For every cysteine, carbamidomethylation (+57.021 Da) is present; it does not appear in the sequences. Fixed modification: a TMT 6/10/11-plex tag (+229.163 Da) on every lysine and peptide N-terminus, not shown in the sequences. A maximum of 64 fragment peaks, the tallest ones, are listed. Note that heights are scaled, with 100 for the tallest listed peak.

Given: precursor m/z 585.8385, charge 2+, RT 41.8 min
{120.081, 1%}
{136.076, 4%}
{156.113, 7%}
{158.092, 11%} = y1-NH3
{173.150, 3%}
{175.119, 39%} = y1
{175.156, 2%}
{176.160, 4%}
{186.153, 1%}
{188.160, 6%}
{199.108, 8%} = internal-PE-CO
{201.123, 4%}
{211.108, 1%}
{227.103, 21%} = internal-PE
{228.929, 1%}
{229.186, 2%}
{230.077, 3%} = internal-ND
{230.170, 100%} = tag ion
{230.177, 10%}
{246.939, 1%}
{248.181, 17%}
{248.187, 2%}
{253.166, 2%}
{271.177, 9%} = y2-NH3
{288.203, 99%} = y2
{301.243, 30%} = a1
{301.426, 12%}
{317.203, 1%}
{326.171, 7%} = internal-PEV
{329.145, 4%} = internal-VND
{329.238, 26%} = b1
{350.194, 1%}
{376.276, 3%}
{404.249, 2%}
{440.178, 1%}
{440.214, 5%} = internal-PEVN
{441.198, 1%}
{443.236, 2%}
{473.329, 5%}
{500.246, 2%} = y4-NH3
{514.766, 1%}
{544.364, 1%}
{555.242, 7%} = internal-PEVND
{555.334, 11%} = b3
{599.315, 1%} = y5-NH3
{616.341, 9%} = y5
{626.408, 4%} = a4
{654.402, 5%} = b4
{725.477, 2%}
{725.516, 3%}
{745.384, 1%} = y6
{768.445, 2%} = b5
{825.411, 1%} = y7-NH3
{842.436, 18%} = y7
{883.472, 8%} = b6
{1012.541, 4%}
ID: VPEVNDLR
How sure: secure, 99%
Could also be: none in contention
Calculated mass: 1169.6607 Da
Precursor error: +1.5 ppm
Intensity explained: 80%
Bonds covered: 7 of 7
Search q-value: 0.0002
Protein match: Carbohydrate sulfotransferase 1 (Chst1, Q9EQC0)
Protein positions: 210-217
Organism: Mus musculus
Stretches of unproven order: none

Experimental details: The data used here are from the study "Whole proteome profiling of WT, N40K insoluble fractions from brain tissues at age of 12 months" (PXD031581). The sample derives from Mus musculus. Conditions of this sample: run type: fraction series; material: hippocampus; time: 12 months of age; extract: RIPA-insoluble fraction (8 M urea, 2% SDS); tmt mix: wild type and N40K transgenic; fraction: 35. Digestion was done with trypsin. Acquired on Q Exactive HF with HCD.